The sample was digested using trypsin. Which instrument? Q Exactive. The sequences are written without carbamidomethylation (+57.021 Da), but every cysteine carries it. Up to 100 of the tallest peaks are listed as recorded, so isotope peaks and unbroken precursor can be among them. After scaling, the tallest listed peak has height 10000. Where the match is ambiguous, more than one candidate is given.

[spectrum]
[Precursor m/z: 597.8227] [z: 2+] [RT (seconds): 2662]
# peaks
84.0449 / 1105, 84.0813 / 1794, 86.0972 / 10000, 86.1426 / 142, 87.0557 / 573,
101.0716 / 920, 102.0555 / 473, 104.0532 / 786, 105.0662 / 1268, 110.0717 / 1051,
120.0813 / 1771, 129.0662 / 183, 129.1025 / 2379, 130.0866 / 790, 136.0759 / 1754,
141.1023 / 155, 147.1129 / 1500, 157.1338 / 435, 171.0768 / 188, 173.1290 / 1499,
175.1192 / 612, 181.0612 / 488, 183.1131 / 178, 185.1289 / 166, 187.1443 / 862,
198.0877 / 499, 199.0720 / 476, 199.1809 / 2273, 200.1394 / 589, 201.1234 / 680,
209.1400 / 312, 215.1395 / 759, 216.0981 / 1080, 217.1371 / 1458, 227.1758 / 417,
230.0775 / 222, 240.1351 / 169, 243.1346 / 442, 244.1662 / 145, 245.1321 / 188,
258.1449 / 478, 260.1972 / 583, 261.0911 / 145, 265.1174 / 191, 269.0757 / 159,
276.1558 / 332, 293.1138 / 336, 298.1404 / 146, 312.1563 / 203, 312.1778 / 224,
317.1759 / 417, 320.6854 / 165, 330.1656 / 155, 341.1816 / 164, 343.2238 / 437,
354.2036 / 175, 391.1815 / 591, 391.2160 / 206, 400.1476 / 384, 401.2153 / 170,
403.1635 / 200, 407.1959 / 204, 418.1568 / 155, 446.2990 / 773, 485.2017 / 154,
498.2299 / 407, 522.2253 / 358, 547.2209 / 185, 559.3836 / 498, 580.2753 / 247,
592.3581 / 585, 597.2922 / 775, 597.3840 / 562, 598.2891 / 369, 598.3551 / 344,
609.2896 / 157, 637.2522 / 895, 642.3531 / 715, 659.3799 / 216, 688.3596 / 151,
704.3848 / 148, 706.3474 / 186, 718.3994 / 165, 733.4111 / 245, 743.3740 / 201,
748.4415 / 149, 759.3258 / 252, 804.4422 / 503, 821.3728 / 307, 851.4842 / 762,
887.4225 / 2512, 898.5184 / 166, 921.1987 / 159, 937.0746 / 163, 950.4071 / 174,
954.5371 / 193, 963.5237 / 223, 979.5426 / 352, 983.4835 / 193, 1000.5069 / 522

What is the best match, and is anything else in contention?
SQQYEISVLK
Assignment confidence: almost certain, 99%
Close rivals: none found

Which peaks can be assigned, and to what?
  147.1129 y1
  260.1972 y2
  446.2990 y4
  559.3836 y5
  851.4842 y7
  979.5426 y8
  216.0981 b2
  129.1025 y1-H2O
  130.0866 y1-NH3
  198.0877 b2-H2O
  199.0720 b2-NH3
  312.1563 internal EIS-H2O
  330.1656 internal EIS
  84.0449 E-H2O immonium
  84.0813 K-NH3 immonium
  86.0972 L/I immonium
  101.0716 Q immonium
  102.0555 E immonium
  136.0759 Y immonium

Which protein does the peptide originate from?
MinD/ParA family protein (FUT82_06140, A0A0B7GVC9, Treponema phagedenis), residues 352 to 361 (shared; other genes: 1).